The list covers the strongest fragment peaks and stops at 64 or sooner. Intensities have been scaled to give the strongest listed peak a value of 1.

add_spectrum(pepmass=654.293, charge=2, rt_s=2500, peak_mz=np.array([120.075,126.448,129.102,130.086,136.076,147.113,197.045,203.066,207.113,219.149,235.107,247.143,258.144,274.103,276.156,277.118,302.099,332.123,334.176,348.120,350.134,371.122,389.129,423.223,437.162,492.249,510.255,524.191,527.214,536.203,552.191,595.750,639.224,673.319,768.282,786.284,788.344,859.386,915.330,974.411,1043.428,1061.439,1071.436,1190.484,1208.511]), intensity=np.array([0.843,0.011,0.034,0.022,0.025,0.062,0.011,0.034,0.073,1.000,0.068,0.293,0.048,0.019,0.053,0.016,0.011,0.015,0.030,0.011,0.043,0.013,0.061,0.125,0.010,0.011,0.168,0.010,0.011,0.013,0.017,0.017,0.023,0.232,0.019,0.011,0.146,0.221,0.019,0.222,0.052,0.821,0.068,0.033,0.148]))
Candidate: VFSDADYSFEK [99%]
Theoretical neutral mass: 1306.5717 Da
Cleavages seen: 10 of 10
Protein match: Clustered mitochondria protein homolog (CLU1, A0A8S8ZTN5)
Protein positions: 757-767
Precursor neutral mass: 1306.571 Da
Residues the ladder does not order: none
Fragment ions: 129.102 = y1-18, 130.086 = y1-17, 136.076 = imm Y, 147.113 = y1, 203.066 = internal SD, 207.113 = internal FS-28, 219.149 = a2, 235.107 = internal FS, 247.143 = b2, 258.144 = y2-18, 274.103 = internal SDA, 276.156 = y2, 277.118 = internal FE, 302.099 = internal DAD, 332.123 = internal FSD-18, 334.176 = b3, 350.134 = internal FSD, 389.129 = internal SDAD, 423.223 = y3, 492.249 = y4-18, 510.255 = y4, 527.214 = internal YSFE, 595.750 = y10-18^2, 673.319 = y5, 788.344 = y6, 859.386 = y7, 974.411 = y8, 1043.428 = y9-18, 1061.439 = y9, 1208.511 = y10

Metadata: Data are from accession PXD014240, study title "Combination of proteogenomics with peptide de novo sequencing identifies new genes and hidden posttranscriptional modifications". The origin of the sample is Sordaria macrospora. Sample details: strain: R19027 (wild type); genotype: wild type; genome: PRJNA391581; material: mycelium; time: 7 days; medium: BMM liquid medium; method: trypsin digestion, pH 8. The sample was digested using trypsin.